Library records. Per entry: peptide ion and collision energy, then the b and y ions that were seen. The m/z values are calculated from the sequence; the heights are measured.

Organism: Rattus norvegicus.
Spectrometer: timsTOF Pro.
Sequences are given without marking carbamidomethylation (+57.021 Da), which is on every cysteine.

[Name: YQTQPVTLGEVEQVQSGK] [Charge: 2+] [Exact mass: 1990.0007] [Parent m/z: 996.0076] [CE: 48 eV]
292.129; 21.2 (b2)
393.177; 87.6 (b3)
419.225; 49.6 (y4)
518.293; 72.6 (y5)
521.235; 100.0 (b4)
646.352; 38.1 (y6)
717.357; 66.4 (b6)
775.394; 52.2 (y7)
818.404; 38.1 (b7)
931.488; 49.6 (b8)
988.510; 46.0 (b9)
1003.505; 50.4 (y9)
1060.527; 38.1 (y10)
1117.552; 74.3 (b10)
1173.611; 29.2 (y11)
1274.659; 44.2 (y12)
1345.663; 42.5 (b12)
1470.780; 37.2 (y14)

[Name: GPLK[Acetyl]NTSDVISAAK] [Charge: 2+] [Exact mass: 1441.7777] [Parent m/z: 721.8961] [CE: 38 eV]
218.150; 47.1 (y2)
268.166; 59.5 (b3)
289.187; 48.4 (y3)
376.219; 56.9 (y4)
438.271; 57.5 (b4)
489.303; 13.7 (y5)
552.314; 45.1 (b5)
588.372; 56.2 (y6)
653.362; 32.7 (b6)
703.398; 39.2 (y7)
740.394; 26.8 (b7)
790.430; 43.8 (y8)
855.421; 38.6 (b8)
891.478; 47.1 (y9)
954.489; 12.4 (b9)
1005.521; 100.0 (y10)
1154.605; 30.7 (b11)
1175.627; 22.2 (y11)
1288.711; 28.8 (y12)

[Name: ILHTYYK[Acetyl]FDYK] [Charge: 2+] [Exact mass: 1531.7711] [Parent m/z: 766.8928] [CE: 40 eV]
310.176; 92.5 (y2)
364.234; 100.0 (b3)
425.203; 80.4 (y3)
465.282; 54.2 (b4)
572.271; 79.4 (y4)
628.345; 75.7 (b5)
742.377; 47.7 (y5)
791.409; 50.5 (b6)
905.440; 52.3 (y6)
961.514; 65.4 (b7)
1068.504; 43.9 (y7)
1108.583; 60.7 (b8)
1169.551; 63.6 (y8)
1223.609; 55.1 (b9)
1306.610; 8.4 (y9)
1386.673; 58.9 (b10)

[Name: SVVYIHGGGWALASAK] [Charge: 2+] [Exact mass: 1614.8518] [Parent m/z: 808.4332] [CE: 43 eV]
218.150; 58.8 (y2)
286.176; 56.6 (b3)
305.182; 39.7 (y3)
376.219; 50.0 (y4)
449.239; 49.3 (b4)
489.303; 47.8 (y5)
560.340; 24.3 (y6)
562.324; 100.0 (b5)
699.382; 41.9 (b6)
746.420; 60.3 (y7)
756.404; 27.2 (b7)
803.441; 44.1 (y8)
860.462; 39.0 (y9)
917.484; 53.7 (y10)
1054.543; 58.8 (y11)
1056.526; 13.2 (b10)
1127.563; 37.5 (b11)
1167.627; 15.4 (y12)
1240.647; 64.0 (b12)
1311.684; 15.4 (b13)
1330.690; 40.4 (y13)
1398.716; 25.0 (b14)

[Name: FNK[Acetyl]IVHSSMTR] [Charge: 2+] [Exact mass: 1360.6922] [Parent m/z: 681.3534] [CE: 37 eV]
276.167; 17.5 (y2)
407.207; 20.9 (y3)
432.224; 76.1 (b3)
494.239; 20.3 (y4)
545.308; 17.8 (b4)
581.271; 37.7 (y5)
644.377; 15.0 (b5)
718.330; 86.2 (y6)
781.436; 13.2 (b6)
817.398; 100.0 (y7)
868.468; 15.3 (b7)
930.483; 43.9 (y8)
1100.588; 11.0 (y9)
1187.588; 14.7 (b10)
1214.631; 15.0 (y10)